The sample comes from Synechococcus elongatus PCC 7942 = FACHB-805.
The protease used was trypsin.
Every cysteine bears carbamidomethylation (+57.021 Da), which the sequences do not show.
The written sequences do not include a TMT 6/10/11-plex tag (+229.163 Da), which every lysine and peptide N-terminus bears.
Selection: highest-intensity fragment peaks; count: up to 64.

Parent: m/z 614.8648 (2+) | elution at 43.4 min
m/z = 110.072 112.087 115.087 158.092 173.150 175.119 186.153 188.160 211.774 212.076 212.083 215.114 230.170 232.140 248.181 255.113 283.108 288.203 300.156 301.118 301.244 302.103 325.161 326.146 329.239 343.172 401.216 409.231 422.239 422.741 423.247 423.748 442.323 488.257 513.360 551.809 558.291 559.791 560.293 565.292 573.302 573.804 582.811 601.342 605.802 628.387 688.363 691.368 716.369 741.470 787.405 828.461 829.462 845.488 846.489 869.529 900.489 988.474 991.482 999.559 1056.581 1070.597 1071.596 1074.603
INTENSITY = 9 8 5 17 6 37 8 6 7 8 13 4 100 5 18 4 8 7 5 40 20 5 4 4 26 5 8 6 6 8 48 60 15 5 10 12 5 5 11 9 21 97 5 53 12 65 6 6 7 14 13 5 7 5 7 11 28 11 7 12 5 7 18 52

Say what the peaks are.
230.170 tag ion, 628.387 b4, 601.342 y5, 175.119 y1, 900.489 y8, 329.239 b1, 301.244 a1, 158.092 y1-NH3, 442.323 b2, 741.470 b5, 787.405 y7, 869.529 b6, 513.360 b3, 112.087 imm(R-NH3), 716.369 y6, 300.156 int(LAD), 343.172 y3-NH3, 232.140 y2, 488.257 y4, 215.114 y2-NH3

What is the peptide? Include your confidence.
1) VLADIQQGR	high

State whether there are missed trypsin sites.
None were missed.

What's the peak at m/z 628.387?
The peak at m/z 628.387 is assigned to b4, which represents the first 4 residues (VLAD), charge 1+.

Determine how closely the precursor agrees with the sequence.
With a calculated m/z of 614.8642, the error comes to +1.0 ppm.